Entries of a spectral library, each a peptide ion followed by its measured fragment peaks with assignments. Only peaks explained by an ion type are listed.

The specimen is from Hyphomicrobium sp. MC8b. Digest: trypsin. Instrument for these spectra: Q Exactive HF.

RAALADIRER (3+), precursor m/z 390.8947
86.097	56	imm. L/I
112.087	17	imm. R-17
157.108	6	y1-18
157.133	3	int. AL-28
158.092	2	y1-17
175.119	24	y1
185.127	2	int. AL
211.120	9	b2-17
222.121	5	y3-17^2
230.634	5	y3^2
256.165	2	int. AAL
270.192	8	int. IR
271.188	5	a3
278.663	10	y4-17^2
282.155	5	b3-17
287.176	100	y4^2
299.182	9	b3
304.160	13	y2
384.270	5	a4
395.239	7	b4-17
399.236	3	int. IRE
412.267	12	b4
443.234	21	y3-17
466.275	6	b5-17
483.302	7	b5
507.784	2	y9^2
556.319	8	y4-17
581.306	10	b6-17
598.331	29	b6
671.346	2	y5-17
Reliability: confident, 99%